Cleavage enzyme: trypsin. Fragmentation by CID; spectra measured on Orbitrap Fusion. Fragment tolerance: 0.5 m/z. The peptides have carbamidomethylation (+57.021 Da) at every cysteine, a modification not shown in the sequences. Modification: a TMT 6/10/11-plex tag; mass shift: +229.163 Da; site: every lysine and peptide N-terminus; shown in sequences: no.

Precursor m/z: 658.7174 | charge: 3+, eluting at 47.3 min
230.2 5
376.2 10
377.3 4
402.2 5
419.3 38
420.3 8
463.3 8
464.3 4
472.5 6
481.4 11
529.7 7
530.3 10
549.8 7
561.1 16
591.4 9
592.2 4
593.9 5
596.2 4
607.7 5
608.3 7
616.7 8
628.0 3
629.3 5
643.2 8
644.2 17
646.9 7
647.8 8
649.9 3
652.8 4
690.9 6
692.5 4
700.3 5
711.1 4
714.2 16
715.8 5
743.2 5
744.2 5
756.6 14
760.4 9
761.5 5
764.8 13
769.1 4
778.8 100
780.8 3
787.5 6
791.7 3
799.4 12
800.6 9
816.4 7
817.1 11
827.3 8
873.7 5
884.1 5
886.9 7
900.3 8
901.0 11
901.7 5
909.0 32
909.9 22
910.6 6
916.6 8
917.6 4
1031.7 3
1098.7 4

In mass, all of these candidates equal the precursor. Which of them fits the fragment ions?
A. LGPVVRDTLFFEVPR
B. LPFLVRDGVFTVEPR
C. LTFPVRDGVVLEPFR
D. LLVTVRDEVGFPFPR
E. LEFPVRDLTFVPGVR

LTFPVRDGVVLEPFR, labeled C. Count of matched b and y ions: 6 for A, 5 for B, 17 for C, 5 for D and 3 for E.

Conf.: secure, 99%
Peak assignments: y3 +PFR (419.3) | y6 +VLE (760.4) | y8 +GV (916.6) | y9 +D (1031.7) | y12++ +PVR (692.5) | b3 +LTF (591.4) | b5 +PV (787.5) | b11++ (714.2) | b12++ +E (778.8) | b13++ +P (827.3) | b14++ +F (901.0) | y3-NH3 (402.2) | y4-H2O or b7++ (530.3) | y11++ or y5-NH3 (644.2) | y3 iso1 (420.3) | b3 iso1 (592.2) | y6 iso1 (761.5) | y8 iso1 (917.6)